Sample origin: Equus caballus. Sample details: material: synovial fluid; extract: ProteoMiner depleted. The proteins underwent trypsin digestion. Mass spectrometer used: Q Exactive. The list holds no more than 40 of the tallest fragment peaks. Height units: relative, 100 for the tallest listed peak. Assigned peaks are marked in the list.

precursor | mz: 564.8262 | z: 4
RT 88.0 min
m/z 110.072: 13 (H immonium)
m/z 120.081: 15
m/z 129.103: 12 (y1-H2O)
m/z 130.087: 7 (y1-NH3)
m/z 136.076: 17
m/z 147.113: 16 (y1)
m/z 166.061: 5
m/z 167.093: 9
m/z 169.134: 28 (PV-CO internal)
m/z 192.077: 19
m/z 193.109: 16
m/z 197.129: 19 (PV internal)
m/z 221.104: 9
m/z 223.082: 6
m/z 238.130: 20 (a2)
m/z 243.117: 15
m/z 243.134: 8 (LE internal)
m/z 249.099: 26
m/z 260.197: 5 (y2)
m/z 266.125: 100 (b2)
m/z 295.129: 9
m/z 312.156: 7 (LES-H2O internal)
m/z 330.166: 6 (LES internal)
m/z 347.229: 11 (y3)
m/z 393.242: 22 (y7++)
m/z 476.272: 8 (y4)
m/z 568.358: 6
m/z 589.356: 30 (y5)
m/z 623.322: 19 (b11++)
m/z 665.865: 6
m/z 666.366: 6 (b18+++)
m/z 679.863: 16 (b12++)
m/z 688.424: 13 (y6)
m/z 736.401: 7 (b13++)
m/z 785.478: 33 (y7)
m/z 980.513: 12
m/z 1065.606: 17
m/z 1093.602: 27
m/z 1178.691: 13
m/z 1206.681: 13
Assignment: (+57.02)-AHPALEDLRQGLLPVLESLK
Confidence: 40%
Lower-ranked matches: AH(+57.02)PALEDLRQGLLPVLESLK (30%)